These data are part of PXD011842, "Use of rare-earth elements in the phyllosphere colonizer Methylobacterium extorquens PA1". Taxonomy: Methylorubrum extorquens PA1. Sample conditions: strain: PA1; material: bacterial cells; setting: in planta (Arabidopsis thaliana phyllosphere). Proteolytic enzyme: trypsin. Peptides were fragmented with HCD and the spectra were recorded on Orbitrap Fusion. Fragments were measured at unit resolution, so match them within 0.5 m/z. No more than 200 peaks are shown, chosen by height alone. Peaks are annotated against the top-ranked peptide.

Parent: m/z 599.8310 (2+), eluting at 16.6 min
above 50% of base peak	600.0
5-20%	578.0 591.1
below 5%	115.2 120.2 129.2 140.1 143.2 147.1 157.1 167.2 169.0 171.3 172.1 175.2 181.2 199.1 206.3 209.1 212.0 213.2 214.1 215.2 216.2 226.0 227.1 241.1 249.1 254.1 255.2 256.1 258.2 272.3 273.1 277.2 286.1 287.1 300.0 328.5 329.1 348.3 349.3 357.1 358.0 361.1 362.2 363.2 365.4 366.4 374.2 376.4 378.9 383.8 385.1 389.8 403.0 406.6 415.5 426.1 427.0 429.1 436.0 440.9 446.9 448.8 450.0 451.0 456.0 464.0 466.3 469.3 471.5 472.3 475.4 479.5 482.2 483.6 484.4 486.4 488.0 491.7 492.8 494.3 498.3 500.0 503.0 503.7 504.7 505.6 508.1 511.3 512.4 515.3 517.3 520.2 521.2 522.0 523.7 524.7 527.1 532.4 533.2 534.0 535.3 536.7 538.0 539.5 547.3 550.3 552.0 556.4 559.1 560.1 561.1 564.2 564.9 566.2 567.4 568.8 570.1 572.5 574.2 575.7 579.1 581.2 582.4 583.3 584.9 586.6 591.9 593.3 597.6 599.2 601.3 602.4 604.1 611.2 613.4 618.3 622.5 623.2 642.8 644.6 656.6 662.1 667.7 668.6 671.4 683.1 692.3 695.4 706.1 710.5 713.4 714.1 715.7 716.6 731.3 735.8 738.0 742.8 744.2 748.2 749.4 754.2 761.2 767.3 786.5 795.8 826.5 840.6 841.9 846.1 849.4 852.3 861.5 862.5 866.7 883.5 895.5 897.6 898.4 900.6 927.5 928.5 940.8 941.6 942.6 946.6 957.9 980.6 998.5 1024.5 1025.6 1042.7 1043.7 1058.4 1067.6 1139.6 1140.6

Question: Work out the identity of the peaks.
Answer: [(157.1, "y1-H2O"), (175.2, "y1"), (255.2, "y2-NH3"), (272.3, "y2"), (471.5, "y8^2"), (484.4, "b4"), (486.4, "y4"), (522.0, "y9^2"), (567.4, "b5-H2O"), (591.1, "precursor-H2O^2"), (927.5, "b8"), (928.5, "b8 iso1"), (941.6, "y8"), (942.6, "y8 iso1"), (1042.7, "y9"), (1043.7, "y9 iso1")]

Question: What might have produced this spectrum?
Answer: RTPETQLTPR
Confidence: 98%

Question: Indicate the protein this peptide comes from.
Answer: Two component transcriptional regulator (mxcE, A0A2N9AJF2), residues 161 to 170; number of other genes with the same peptide: 1.

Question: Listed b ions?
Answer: b4 and b8.

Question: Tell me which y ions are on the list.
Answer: y1, y2, y4, y8 and y9.